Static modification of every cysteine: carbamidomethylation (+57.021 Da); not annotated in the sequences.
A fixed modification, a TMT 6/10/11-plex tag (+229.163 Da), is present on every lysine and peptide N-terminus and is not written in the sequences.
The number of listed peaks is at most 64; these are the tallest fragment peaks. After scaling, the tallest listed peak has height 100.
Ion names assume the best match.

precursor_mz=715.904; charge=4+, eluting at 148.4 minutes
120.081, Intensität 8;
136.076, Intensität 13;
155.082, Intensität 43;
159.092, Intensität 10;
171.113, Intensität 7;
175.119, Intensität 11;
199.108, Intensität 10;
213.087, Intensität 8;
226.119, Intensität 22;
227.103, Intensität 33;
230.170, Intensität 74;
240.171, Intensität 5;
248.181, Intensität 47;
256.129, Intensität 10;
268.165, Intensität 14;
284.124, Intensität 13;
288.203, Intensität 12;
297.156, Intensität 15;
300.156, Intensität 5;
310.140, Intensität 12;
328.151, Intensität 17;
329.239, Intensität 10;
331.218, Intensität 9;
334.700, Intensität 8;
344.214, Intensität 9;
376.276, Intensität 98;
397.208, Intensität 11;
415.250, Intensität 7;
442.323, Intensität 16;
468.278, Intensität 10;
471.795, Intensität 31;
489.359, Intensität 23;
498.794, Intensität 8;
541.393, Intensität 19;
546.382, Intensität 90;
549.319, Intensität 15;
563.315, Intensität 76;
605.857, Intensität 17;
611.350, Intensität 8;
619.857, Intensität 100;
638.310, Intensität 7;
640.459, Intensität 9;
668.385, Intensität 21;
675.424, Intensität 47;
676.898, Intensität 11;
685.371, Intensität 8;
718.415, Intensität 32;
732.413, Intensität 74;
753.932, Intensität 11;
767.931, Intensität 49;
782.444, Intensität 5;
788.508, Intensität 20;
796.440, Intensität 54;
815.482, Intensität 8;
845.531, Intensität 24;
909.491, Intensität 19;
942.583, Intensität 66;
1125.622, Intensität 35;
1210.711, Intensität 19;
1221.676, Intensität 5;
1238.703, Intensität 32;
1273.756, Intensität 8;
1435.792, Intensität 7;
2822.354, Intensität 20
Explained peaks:
ion	m/z
y1 +K	376.276
y2 +L	489.359
y3 +G	546.382
y4 +E	675.424
y5 +L	788.508
y6 +G	845.531
y7 +P	942.583
y7++	471.795
b7++	498.794
b8 +E	1125.622
b8++	563.315
b9 +L	1238.703
b9++	619.857
b10++ +P	668.385
b11++ +Q	732.413
b12++ +A	767.931
b13++ +G	796.440
b15++ +PE	909.491
b3-NH3	611.350
b9-NH3	1221.676
a9	1210.711
int GP	155.082
int GL	171.113
int TP	199.108
int PQ	226.119
int PE	227.103
int TPG	256.129
int PGL	268.165
int GPE	284.124
int PQA	297.156
int GLE	300.156
int PET-H2O	310.140
int PET	328.151
int PGLE	397.208
cleaved tag	230.170
Sequence: QNRPSLAELPQAGPETPGLEGLK [fairly high]
PTMs: only the fixed ones | Chemical formula: C120[13C]8H212N32[15N]2O39 | Calculated mass: 2859.5860 Da | Share of listed intensity explained: 77% | Cleavages seen: 15 of 22 | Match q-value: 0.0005 | Species: Homo sapiens | Precursor neutral mass: 2859.587 Da | Residues whose order the peaks leave open: Q1-A7, P14-E15

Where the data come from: The sample material stems from Homo sapiens. Sample conditions: material: lung tissue; clinical group: never-smoker lung adenocarcinoma without EGFR or ALK alteration; extract: tryptic peptides, high-pH reversed-phase fraction, global proteome; fraction: 12. Proteolysis was carried out with trypsin. Fragmentation was carried out by HCD, with Q Exactive as the instrument.